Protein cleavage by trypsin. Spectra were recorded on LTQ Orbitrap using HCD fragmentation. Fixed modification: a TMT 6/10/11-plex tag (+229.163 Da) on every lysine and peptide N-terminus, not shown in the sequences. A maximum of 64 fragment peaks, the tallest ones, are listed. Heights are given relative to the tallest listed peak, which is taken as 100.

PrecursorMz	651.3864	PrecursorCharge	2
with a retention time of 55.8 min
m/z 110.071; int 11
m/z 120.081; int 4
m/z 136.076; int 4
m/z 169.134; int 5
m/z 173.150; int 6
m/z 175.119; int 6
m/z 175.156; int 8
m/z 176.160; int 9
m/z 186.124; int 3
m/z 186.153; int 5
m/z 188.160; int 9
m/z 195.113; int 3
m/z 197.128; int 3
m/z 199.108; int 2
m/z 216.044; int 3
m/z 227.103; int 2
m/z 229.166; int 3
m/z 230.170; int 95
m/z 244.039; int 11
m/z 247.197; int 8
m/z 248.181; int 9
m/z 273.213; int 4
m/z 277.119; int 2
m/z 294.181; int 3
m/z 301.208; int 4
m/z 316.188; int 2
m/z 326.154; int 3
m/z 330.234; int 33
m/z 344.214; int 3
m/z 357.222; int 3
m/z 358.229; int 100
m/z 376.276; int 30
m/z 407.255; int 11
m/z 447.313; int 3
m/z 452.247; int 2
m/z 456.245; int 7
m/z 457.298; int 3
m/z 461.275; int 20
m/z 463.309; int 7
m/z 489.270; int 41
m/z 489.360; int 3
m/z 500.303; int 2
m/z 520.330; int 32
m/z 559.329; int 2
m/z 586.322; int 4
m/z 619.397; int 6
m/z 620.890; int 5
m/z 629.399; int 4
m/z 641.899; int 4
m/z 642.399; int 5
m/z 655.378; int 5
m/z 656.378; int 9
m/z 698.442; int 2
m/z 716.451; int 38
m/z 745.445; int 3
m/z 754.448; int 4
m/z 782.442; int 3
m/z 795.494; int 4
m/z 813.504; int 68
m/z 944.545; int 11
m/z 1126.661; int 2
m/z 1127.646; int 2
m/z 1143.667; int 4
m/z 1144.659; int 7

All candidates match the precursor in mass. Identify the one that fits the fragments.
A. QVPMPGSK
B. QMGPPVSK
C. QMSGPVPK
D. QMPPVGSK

Best fit: D
Matching b and y ions: 7 for A, 7 for B, 6 for C and 12 for D.

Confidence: confident
Assignments: 169.134 = internal PV-CO, 195.113 = internal PP, 197.128 = internal PV, 230.170 = tag ion, 294.181 = internal PPV, 326.154 = internal MPP, 330.234 = a1, 358.229 = b1, 376.276 = y1, 407.255 = y6^2+, 461.275 = a2, 463.309 = y2, 489.270 = b2, 520.330 = y3, 586.322 = b3, 619.397 = y4, 698.442 = y5-H2O, 716.451 = y5, 754.448 = a5, 782.442 = b5, 795.494 = y6-H2O, 813.504 = y6, 944.545 = y7